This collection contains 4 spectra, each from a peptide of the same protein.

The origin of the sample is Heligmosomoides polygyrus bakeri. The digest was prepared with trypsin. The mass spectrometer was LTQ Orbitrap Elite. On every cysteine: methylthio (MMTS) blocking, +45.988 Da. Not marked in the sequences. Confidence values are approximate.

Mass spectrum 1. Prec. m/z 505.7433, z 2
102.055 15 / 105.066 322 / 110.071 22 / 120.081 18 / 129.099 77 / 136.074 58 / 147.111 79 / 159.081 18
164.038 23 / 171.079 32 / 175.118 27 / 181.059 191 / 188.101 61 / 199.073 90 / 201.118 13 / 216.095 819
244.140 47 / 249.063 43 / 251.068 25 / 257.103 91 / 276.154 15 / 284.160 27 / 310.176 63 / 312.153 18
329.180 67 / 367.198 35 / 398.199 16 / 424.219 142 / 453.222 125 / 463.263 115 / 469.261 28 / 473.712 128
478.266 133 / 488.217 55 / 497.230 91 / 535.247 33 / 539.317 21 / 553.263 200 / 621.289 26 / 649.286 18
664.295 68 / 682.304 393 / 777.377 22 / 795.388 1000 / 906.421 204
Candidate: SQLEEGGYK 0.99
Ion assignments:
102.055 15 <immonium E> / 105.066 322 <n/a> / 110.071 22 <n/a> / 120.081 18 <n/a> / 129.099 77 <n/a> / 136.074 58 <immonium Y> / 147.111 79 <y1> / 159.081 18 <n/a>
164.038 23 <n/a> / 171.079 32 <n/a> / 175.118 27 <n/a> / 181.059 191 <n/a> / 188.101 61 <a2> / 199.073 90 <b2-NH3> / 201.118 13 <n/a> / 216.095 819 <b2>
244.140 47 <n/a> / 249.063 43 <n/a> / 251.068 25 <n/a> / 257.103 91 <n/a> / 276.154 15 <n/a> / 284.160 27 <n/a> / 310.176 63 <y2> / 312.153 18 <b3-NH3>
329.180 67 <b3> / 367.198 35 <y3> / 398.199 16 <y7^2+> / 424.219 142 <y4> / 453.222 125 <y8-H2O^2+> / 463.263 115 <n/a> / 469.261 28 <n/a> / 473.712 128 <n/a>
478.266 133 <n/a> / 488.217 55 <n/a> / 497.230 91 <precursor-NH3^2+> / 535.247 33 <y5-H2O> / 539.317 21 <n/a> / 553.263 200 <y5> / 621.289 26 <n/a> / 649.286 18 <n/a>
664.295 68 <y6-H2O> / 682.304 393 <y6> / 777.377 22 <y7-H2O> / 795.388 1000 <y7> / 906.421 204 <y8-NH3>

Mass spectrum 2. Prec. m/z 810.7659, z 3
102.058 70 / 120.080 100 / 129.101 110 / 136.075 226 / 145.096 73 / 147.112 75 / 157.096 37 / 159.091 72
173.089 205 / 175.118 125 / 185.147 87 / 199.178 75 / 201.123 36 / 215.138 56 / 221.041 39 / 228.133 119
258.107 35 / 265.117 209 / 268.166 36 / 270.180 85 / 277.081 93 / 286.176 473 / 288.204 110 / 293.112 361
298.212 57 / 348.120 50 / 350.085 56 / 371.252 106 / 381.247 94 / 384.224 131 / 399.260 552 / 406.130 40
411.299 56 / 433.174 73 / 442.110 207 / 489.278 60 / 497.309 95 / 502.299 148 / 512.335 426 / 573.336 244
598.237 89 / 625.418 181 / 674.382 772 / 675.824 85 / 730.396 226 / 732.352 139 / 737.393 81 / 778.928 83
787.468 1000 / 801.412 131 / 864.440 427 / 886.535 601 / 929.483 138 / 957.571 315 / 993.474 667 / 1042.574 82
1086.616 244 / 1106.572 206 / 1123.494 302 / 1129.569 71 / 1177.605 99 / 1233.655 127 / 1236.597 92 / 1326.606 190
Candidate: TALLILADGAEEM(+15.99)EAVITADVLR 0.99
Ion assignments:
102.058 70 <n/a> / 120.080 100 <n/a> / 129.101 110 <n/a> / 136.075 226 <n/a> / 145.096 73 <a2> / 147.112 75 <n/a> / 157.096 37 <n/a> / 159.091 72 <n/a>
173.089 205 <b2> / 175.118 125 <y1> / 185.147 87 <n/a> / 199.178 75 <n/a> / 201.123 36 <n/a> / 215.138 56 <int(IT)> / 221.041 39 <n/a> / 228.133 119 <n/a>
258.107 35 <int(GAE)> / 265.117 209 <n/a> / 268.166 36 <b3-H2O> / 270.180 85 <n/a> / 277.081 93 <n/a> / 286.176 473 <b3> / 288.204 110 <y2> / 293.112 361 <n/a>
298.212 57 <int(ALL)> / 348.120 50 <int(M(+15.99)EA)> / 350.085 56 <n/a> / 371.252 106 <n/a> / 381.247 94 <b4-H2O> / 384.224 131 <n/a> / 399.260 552 <b4> / 406.130 40 <int(EEM(+15.99))>
411.299 56 <int(ALLI)> / 433.174 73 <n/a> / 442.110 207 <n/a> / 489.278 60 <n/a> / 497.309 95 <n/a> / 502.299 148 <y4> / 512.335 426 <n/a> / 573.336 244 <y5>
598.237 89 <n/a> / 625.418 181 <b6> / 674.382 772 <y6> / 675.824 85 <n/a> / 730.396 226 <n/a> / 732.352 139 <n/a> / 737.393 81 <n/a> / 778.928 83 <n/a>
787.468 1000 <y7> / 801.412 131 <n/a> / 864.440 427 <n/a> / 886.535 601 <y8> / 929.483 138 <n/a> / 957.571 315 <y9> / 993.474 667 <n/a> / 1042.574 82 <n/a>
1086.616 244 <y10> / 1106.572 206 <n/a> / 1123.494 302 <n/a> / 1129.569 71 <n/a> / 1177.605 99 <n/a> / 1233.655 127 <y11> / 1236.597 92 <n/a> / 1326.606 190 <n/a>

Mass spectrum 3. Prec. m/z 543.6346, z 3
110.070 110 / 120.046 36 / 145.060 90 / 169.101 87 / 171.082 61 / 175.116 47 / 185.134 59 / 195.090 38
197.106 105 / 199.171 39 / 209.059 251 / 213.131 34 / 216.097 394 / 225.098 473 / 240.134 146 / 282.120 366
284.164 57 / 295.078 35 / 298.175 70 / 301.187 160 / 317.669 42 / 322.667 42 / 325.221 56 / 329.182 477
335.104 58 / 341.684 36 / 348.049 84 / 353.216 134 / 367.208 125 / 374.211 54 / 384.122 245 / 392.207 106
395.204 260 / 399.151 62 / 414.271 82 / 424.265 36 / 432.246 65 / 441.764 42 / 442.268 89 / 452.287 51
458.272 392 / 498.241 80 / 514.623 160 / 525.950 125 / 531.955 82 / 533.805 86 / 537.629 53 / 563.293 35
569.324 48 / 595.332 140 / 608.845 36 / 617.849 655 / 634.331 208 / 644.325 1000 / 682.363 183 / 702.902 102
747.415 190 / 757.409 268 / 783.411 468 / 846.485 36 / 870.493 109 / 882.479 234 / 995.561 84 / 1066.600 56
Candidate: SHGIPAALVTSHPSVR 0.99
Ion assignments:
110.070 110 <immonium H> / 120.046 36 <n/a> / 145.060 90 <n/a> / 169.101 87 <n/a> / 171.082 61 <n/a> / 175.116 47 <y1> / 185.134 59 <n/a> / 195.090 38 <int(HG)>
197.106 105 <a2> / 199.171 39 <n/a> / 209.059 251 <n/a> / 213.131 34 <n/a> / 216.097 394 <n/a> / 225.098 473 <b2> / 240.134 146 <int(PAA)> / 282.120 366 <b3>
284.164 57 <n/a> / 295.078 35 <n/a> / 298.175 70 <n/a> / 301.187 160 <n/a> / 317.669 42 <b7^2+> / 322.667 42 <n/a> / 325.221 56 <n/a> / 329.182 477 <n/a>
335.104 58 <n/a> / 341.684 36 <y6^2+> / 348.049 84 <n/a> / 353.216 134 <int(IPAA)> / 367.208 125 <a4> / 374.211 54 <b8^2+> / 384.122 245 <n/a> / 392.207 106 <y7^2+>
395.204 260 <b4> / 399.151 62 <n/a> / 414.271 82 <n/a> / 424.265 36 <n/a> / 432.246 65 <n/a> / 441.764 42 <n/a> / 442.268 89 <n/a> / 452.287 51 <int(PAALV)>
458.272 392 <y4> / 498.241 80 <n/a> / 514.623 160 <y15^3+> / 525.950 125 <n/a> / 531.955 82 <n/a> / 533.805 86 <y10^2+> / 537.629 53 <precursor-H2O^3+> / 563.293 35 <b6>
569.324 48 <y11^2+> / 595.332 140 <y5> / 608.845 36 <y12-H2O^2+> / 617.849 655 <y12^2+> / 634.331 208 <b7> / 644.325 1000 <n/a> / 682.363 183 <y6> / 702.902 102 <y14^2+>
747.415 190 <b8> / 757.409 268 <n/a> / 783.411 468 <y7> / 846.485 36 <b9> / 870.493 109 <n/a> / 882.479 234 <y8> / 995.561 84 <y9> / 1066.600 56 <y10>

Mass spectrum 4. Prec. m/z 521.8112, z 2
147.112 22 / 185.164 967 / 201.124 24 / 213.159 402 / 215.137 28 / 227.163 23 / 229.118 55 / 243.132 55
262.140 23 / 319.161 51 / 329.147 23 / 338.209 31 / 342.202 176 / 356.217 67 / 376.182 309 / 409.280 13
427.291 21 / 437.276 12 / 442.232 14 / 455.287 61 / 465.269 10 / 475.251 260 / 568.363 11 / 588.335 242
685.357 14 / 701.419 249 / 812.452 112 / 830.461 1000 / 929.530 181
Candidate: LVELLVGGDK 0.99
Ion assignments:
147.112 22 <y1> / 185.164 967 <a2> / 201.124 24 <int(VE-CO)> / 213.159 402 <b2> / 215.137 28 <int(EL-CO)> / 227.163 23 <n/a> / 229.118 55 <int(VE)> / 243.132 55 <int(EL)>
262.140 23 <y2> / 319.161 51 <y3> / 329.147 23 <int(VGGD)> / 338.209 31 <int(ELL-H2O)> / 342.202 176 <b3> / 356.217 67 <int(ELL)> / 376.182 309 <y4> / 409.280 13 <n/a>
427.291 21 <a4> / 437.276 12 <b4-H2O> / 442.232 14 <n/a> / 455.287 61 <b4> / 465.269 10 <y9^2+> / 475.251 260 <y5> / 568.363 11 <n/a> / 588.335 242 <y6>
685.357 14 <n/a> / 701.419 249 <y7> / 812.452 112 <y8-H2O> / 830.461 1000 <y8> / 929.530 181 <y9>

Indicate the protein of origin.
D-lactate dehydratase (HPBE_LOCUS6647, A0A183FID5).

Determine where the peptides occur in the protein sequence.
TALLILADGAEEMEAVITADVLR (4-26), SHGIPAALVTSHPSVR (112-127), SQLEEGGYK (128-136), LVELLVGGDK (164-173).

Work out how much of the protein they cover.
Residue count: 58 covered of 185 total (31%).